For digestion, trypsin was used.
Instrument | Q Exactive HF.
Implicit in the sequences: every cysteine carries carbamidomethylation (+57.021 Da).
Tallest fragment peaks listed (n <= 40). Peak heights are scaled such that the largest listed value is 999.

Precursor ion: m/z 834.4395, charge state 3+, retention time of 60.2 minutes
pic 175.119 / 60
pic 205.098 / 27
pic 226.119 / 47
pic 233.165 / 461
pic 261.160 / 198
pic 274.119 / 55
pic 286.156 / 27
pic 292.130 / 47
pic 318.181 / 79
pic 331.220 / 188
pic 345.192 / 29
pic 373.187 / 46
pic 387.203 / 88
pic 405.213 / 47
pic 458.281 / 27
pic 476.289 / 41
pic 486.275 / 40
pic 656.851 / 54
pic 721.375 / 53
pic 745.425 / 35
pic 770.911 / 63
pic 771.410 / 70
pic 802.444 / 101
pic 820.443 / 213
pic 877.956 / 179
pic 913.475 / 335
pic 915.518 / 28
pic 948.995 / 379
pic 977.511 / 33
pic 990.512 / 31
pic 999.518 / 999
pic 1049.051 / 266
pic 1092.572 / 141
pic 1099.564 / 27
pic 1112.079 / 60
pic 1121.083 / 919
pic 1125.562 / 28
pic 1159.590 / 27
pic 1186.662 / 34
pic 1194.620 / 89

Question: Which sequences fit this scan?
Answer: LFGSVTAADVVEAVTAAGGPELDRR
Confidence: very strong, 99%
Lower-ranked matches: none found

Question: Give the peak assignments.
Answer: 175.119 y1, 205.098 int(FG), 233.165 a2, 261.160 b2, 274.119 int(FGS-H2O), 292.130 int(FGS), 318.181 b3, 331.220 y2, 387.203 b4-H2O, 405.213 b4, 486.275 b5-H2O, 656.851 y13²⁺, 721.375 y14²⁺, 770.911 y15²⁺, 771.410 y15²⁺ M+1, 820.443 y16²⁺, 877.956 y17²⁺, 913.475 y18²⁺, 948.995 y19²⁺, 990.512 y20-H2O²⁺, 999.518 y20²⁺, 1049.051 y21²⁺, 1092.572 y22²⁺, 1112.079 y23-H2O²⁺, 1121.083 y23²⁺, 1125.562 y11-NH3, 1194.620 y24²⁺

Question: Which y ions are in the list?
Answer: y1, y2, y13, y14, y15, y16, y17, y18, y19, y20, y21, y22, y23 and y24.

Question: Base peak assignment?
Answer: The peak at m/z 999.518 is assigned to y20²⁺, which represents the last 20 residues (TAADVVEAVTAAGGPELDRR), charge 2+.